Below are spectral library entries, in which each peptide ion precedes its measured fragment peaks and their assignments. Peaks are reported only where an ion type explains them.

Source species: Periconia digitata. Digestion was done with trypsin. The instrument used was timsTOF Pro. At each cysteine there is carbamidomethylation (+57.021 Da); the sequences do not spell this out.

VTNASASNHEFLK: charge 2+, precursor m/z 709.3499
(386.20, 1) = b4,
(536.30, 2) = y4,
(673.37, 1) = y5,
(700.34, 4) = prec-H2O 2+,
(700.84, 13) = prec-NH3 2+,
(787.41, 7) = y6,
(874.44, 7) = y7,
(945.48, 10) = y8,
(1011.45, 2) = b10,
(1014.49, 1) = y9-H2O,
(1032.51, 16) = y9,
(1103.54, 14) = y10,
(1217.58, 22) = y11,
(1300.60, 1) = y12-H2O,
(1301.61, 4) = y12-NH3,
(1318.64, 21) = y12,
(1417.69, 100) = prec
Match confidence: high, 99%

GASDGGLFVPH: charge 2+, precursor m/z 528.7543
(253.13, 56) = y2,
(352.20, 20) = y3,
(370.13, 12) = b5-H2O,
(499.26, 61) = y4,
(612.34, 27) = y5,
(669.37, 29) = y6,
(705.31, 17) = b8,
(726.39, 100) = y7,
(786.37, 8) = b9-H2O,
(841.41, 64) = y8,
(910.43, 15) = y9-H2O,
(928.44, 62) = y9
Match confidence: high, 99%

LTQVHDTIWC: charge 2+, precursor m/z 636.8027
(365.12, 42) = y2,
(478.21, 47) = y3,
(516.25, 31) = internal DTIW,
(579.32, 38) = b5,
(628.29, 44) = prec-NH3 2+,
(777.38, 92) = b7-H2O,
(795.40, 65) = b7,
(890.47, 56) = b8-H2O,
(908.48, 98) = b8,
(930.41, 100) = y7,
(1094.55, 35) = b9
Match confidence: high, 99%